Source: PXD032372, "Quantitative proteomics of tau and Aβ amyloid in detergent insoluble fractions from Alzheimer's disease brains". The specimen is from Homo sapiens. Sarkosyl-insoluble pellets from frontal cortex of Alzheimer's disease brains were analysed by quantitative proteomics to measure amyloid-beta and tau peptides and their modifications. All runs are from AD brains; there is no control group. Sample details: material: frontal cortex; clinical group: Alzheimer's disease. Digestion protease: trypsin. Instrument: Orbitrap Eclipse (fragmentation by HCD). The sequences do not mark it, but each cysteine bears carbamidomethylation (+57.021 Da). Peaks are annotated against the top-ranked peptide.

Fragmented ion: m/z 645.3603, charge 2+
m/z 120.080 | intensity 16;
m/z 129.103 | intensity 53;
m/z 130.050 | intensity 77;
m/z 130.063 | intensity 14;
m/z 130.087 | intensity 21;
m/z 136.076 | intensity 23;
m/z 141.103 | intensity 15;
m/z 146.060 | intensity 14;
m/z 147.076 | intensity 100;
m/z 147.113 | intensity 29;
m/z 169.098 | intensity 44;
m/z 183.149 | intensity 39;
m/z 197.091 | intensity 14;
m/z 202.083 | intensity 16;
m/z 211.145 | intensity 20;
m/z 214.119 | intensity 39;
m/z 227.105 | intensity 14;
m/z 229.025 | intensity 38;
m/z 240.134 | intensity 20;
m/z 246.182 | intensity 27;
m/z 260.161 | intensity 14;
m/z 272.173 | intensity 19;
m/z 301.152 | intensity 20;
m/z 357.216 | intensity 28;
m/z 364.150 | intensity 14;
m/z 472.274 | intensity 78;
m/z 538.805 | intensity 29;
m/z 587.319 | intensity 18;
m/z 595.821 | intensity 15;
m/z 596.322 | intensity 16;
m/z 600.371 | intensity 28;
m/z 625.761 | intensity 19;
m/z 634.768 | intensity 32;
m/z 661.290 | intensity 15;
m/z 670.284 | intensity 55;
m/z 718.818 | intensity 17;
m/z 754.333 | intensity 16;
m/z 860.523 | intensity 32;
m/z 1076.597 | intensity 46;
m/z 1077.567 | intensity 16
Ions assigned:
147.113: y1
246.182: y2
472.274: y4
600.371: y5
860.523: y7
1076.597: y9
538.805: y9++
595.821: y10++
214.119: b2
301.152: b3
129.103: y1-H2O
130.087: y1-NH3
357.216: y3-H2O
197.091: b2-NH3
364.150: int SEF
120.080: imm. F
596.322: y10++ iso1
Peptide: VNSEFLKPEVK
Reliability: 99%
Modifications: none
Molecular formula: C59H96N14O18
Share of listed intensity explained: 44%
Cleavages seen: 8 of 10
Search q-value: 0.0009
Protein match: Isoform Beta-II of Protein kinase C beta type (PRKCB, P05771-2)
Protein positions: 662-672
Protein's organism: Homo sapiens
Observed mass: 1288.706 Da
Residues the ladder does not order: F5-L6, P8-E9